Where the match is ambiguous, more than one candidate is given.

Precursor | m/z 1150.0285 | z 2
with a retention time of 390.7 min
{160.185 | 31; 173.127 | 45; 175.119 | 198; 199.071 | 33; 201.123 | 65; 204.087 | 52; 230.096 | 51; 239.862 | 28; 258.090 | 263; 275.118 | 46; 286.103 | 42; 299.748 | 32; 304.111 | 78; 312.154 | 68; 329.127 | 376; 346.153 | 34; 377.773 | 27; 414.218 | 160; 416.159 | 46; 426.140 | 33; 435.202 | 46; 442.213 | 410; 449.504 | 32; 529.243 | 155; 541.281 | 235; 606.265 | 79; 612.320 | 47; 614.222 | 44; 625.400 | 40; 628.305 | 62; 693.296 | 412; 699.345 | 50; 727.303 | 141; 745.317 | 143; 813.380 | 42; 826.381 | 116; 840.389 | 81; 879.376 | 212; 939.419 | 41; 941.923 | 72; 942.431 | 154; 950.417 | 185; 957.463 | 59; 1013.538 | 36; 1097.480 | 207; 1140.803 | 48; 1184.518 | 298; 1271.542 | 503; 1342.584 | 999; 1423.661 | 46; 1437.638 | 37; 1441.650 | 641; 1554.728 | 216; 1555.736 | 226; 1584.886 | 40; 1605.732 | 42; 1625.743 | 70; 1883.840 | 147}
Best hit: LSESPC(+57.02)ALVASSFAWSGNMER
Certainty: 0.99
Not ruled out: none close
Chemical formula: C98H151N27O33S2; Theoretical neutral mass: 2298.0409 Da; Precursor mass error: +0.7 ppm; Matched intensity: 83%; Backbone bonds with an ion: 15 of 20; Protein: Histidine kinase/HSP90-like ATPase domain-containing protein (TRIADDRAFT_64388, B3SC78); Residues the ladder does not order: L1-S2, E3-S4, P5-C6, G17-N18, M19-E20
Fragment ions:
{160.185 | 31 unknown; 173.127 | 45 a2; 175.119 | 198 y1; 199.071 | 33 unknown; 201.123 | 65 b2; 204.087 | 52 unknown; 230.096 | 51 PC(+57.02)-28 internal; 239.862 | 28 unknown; 258.090 | 263 PC(+57.02) internal; 275.118 | 46 unknown; 286.103 | 42 SES-18 internal; 299.748 | 32 unknown; 304.111 | 78 SES internal; 312.154 | 68 b3-18; 329.127 | 376 PC(+57.02)A internal; 346.153 | 34 unknown; 377.773 | 27 unknown; 414.218 | 160 unknown; 416.159 | 46 SPC(+57.02)A internal; 426.140 | 33 unknown; 435.202 | 46 y3; 442.213 | 410 PC(+57.02)AL internal; 449.504 | 32 unknown; 529.243 | 155 unknown; 541.281 | 235 PC(+57.02)ALV internal; 606.265 | 79 y5; 612.320 | 47 PC(+57.02)ALVA internal; 614.222 | 44 unknown; 625.400 | 40 unknown; 628.305 | 62 unknown; 693.296 | 412 y6; 699.345 | 50 unknown; 727.303 | 141 b7-18; 745.317 | 143 b7; 813.380 | 42 y15(2+); 826.381 | 116 unknown; 840.389 | 81 b8-18; 879.376 | 212 y7; 939.419 | 41 unknown; 941.923 | 72 y17(2+); 942.431 | 154 y17(2+) isotope; 950.417 | 185 y8; 957.463 | 59 b9; 1013.538 | 36 unknown; 1097.480 | 207 y9; 1140.803 | 48 unknown; 1184.518 | 298 y10; 1271.542 | 503 y11; 1342.584 | 999 y12; 1423.661 | 46 y13-18; 1437.638 | 37 unknown; 1441.650 | 641 y13; 1554.728 | 216 y14; 1555.736 | 226 y14 isotope; 1584.886 | 40 unknown; 1605.732 | 42 unknown; 1625.743 | 70 y15; 1883.840 | 147 unknown}

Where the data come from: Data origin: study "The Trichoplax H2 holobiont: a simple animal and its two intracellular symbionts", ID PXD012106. Species of origin: Trichoplax sp. H2. The sample: material: whole animals. Proteins were subjected to digestion with trypsin. The instrument was Q Exactive, and the fragmentation method was HCD.